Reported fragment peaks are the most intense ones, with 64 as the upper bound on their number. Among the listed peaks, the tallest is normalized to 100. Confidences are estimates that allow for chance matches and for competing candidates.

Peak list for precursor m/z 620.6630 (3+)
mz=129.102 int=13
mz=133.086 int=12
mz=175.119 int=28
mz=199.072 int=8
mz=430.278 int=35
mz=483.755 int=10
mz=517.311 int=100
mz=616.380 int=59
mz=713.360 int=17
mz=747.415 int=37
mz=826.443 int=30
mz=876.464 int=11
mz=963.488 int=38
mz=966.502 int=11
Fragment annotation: y1 +R = 175.119 | y4 +ALA = 430.278 | y5 +S = 517.311 | y6 +V = 616.380 | y7 +M = 747.415 | y8 +E = 876.464 | y9 +S = 963.488 | b7 = 713.360 | b8 +L = 826.443 | b10-H2O = 966.502 | b10-H2O++ = 483.755
Putative IDs:
1) AGLKPMDLASEMVSALAR: 0.99
Modified residues: none
Molecular formula: C79H138N22O25S2
Theoretical neutral mass: 1858.9645 Da
Precursor mass error: +1.4 ppm
Protein: Ubiquinone biosynthesis protein COQ9 (CCNA_03405, A0A0H3CD66)
Observed mass: 1858.967 Da
Order not shown by the fragments: A1-D7, A15-A17

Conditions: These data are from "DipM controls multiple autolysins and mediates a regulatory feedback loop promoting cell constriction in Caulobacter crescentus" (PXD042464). Species of origin: Caulobacter vibrioides. The sample: strain: NA1000 derivative; material: cells; extract: anti-FLAG co-immunoprecipitation after formaldehyde crosslinking. Proteolysis: trypsin. Spectra were acquired by HCD fragmentation; the instrument was Q Exactive Plus.